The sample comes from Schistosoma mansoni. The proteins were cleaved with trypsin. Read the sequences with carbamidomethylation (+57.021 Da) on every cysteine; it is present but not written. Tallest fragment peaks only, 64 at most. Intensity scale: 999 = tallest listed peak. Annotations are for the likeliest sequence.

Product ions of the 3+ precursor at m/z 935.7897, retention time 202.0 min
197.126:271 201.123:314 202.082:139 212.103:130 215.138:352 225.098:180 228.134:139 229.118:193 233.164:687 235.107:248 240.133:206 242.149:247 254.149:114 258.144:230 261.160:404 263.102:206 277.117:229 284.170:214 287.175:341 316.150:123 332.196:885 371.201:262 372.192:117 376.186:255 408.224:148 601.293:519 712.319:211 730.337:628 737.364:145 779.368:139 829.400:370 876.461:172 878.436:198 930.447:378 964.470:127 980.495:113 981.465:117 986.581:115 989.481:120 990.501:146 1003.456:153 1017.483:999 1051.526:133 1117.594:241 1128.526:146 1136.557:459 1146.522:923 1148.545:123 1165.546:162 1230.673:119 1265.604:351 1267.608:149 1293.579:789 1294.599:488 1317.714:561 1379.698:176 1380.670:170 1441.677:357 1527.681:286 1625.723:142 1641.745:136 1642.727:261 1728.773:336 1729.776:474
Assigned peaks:
| m/z | ion |
|---|---|
| 284.170 | y2 |
| 371.201 | y3 |
| 601.293 | y5 |
| 730.337 | y6 |
| 829.400 | y7 |
| 930.447 | y8 |
| 1017.483 | y9 |
| 1146.522 | y10 |
| 1293.579 | y11 |
| 1527.681 | y13 |
| 1641.745 | y14 |
| 1728.773 | y15 |
| 332.196 | b3 |
| 712.319 | y6-H2O |
| 1128.526 | y10-H2O |
| 240.133 | int. IGS-H2O |
| 258.144 | int. IGS |
| 316.150 | int. SLD |
| 376.186 | int. LDF |
| 1729.776 | y15 M+1 |
Top hit: ALFIGSLDFLSNSFFESTVETESHK
How sure: 99%
Next best: n/a
Modified residues: none; Bond coverage: 13 of 24; Source protein: Dolichyl-diphosphooligosaccharide--protein glycosyltransferase 48 kDa subunit (G4V7R9); Residues: 232-256; Observed mass: 2804.347 Da; Order not shown by the fragments: A1-F3, I4-L10, S13-F14, T21-E22, H24-K25